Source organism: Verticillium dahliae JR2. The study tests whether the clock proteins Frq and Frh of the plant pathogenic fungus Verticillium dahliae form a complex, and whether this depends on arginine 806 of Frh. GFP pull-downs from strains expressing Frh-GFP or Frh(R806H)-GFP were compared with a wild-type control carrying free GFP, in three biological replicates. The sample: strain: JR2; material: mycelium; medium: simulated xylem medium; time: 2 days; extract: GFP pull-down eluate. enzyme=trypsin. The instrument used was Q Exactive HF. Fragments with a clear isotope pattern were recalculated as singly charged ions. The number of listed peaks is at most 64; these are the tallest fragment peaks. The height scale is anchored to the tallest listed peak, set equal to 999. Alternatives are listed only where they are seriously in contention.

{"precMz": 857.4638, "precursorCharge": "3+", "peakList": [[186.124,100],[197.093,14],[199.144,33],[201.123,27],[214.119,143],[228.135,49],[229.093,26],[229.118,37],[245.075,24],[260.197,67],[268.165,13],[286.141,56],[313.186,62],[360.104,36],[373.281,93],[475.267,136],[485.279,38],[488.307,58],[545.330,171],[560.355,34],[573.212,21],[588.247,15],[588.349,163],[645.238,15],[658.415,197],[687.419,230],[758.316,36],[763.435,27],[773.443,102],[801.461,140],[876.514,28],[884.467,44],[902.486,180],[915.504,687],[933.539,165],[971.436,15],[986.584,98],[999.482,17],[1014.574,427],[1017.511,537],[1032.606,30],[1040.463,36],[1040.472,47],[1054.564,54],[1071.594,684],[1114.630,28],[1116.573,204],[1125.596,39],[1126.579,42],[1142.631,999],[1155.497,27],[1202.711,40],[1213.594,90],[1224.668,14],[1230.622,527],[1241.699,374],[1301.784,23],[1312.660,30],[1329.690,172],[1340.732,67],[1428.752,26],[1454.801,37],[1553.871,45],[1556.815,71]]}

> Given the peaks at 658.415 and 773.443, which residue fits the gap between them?
The spacing of 115.028 matches aspartate (D), whose residue mass is 115.027.

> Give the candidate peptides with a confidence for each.
[Gln->pyro-Glu]-QIIHLVNNVGAVVNVDEDIGDLLK (almost certain)

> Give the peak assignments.
ion	m/z
int(VN-CO)	186.124
int(VV)	199.144
int(DI-CO)	201.123
int(VN)	214.119
int(VGA)	228.135
int(NN)	229.093
int(DI)	229.118
int(DE)	245.075
y2	260.197
int(DIG)	286.141
int(VVN)	313.186
int(DED)	360.104
y3	373.281
b4	475.267
y4	488.307
y5	545.330
a5	560.355
b5	588.349
y6	658.415
b6	687.419
y7	773.443
b7	801.461
y8-H2O	884.467
y8	902.486
b8	915.504
a9	986.584
b9	1014.574
y9	1017.511
b10-NH3	1054.564
b10	1071.594
a11	1114.630
y10	1116.573
b11-NH3	1125.596
b11	1142.631
y11-NH3	1213.594
b12-NH3	1224.668
y11	1230.622
b12	1241.699
y12-NH3	1312.660
y12	1329.690
y13	1428.752
b14	1454.801
b15	1553.871
y15	1556.815

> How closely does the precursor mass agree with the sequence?
Referenced to the computed m/z of 857.4657, the error is -2.2 ppm.

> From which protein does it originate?
Alpha-1,4 glucan phosphorylase (VDGE_08981, A0A444S5B1), residues 718 to 741; the same sequence is also encoded elsewhere (other genes: 1).

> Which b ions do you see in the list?
b4, b5, b6, b7, b8, b9, b10, b11, b12, b14 and b15.

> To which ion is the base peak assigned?
m/z 1142.631, ion b11, the first 11 residues (QIIHLVNNVGA), charge 1+.